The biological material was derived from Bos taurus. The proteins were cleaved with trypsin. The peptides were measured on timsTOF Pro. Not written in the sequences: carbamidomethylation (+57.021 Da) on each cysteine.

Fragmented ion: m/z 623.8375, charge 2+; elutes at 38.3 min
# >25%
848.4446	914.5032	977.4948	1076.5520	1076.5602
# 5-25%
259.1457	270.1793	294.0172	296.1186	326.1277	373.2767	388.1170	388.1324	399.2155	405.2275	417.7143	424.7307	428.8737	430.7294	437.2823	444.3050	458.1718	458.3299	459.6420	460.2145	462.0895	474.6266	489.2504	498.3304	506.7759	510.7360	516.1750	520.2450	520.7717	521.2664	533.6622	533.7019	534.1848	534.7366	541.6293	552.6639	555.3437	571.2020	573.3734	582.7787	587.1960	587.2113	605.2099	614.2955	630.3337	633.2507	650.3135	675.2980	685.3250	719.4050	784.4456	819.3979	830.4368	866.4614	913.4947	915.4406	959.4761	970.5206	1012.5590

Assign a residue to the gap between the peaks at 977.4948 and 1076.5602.
With a residue mass of 99.0684, valine (V) matches the gap of 99.0654.

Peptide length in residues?
The peptide is 11 residues long.

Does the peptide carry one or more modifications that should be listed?
Yes, modified as follows: oxidation on M6.

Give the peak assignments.
270.18 [b3], 373.28 [y3], 399.22 [b4], 424.73 [y7(2+)], 489.25 [y8(2+)], 534.18 [internal EEM[Oxidation]Q], 555.34 [y5-17], 675.30 [b6], 719.41 [y6], 830.44 [y7-18], 848.44 [y7], 913.49 [y8-64], 959.48 [y8-18], 977.49 [y8], 1012.56 [y9-64], 1076.56 [y9]

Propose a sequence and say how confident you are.
AVVEEM[Oxidation]QALLK (confidence 99%)

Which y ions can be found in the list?
y3, y6, y7, y8 and y9.

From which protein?
Transducin beta-like protein 2 (TBL2, Q0P5H6), residues 406 to 416.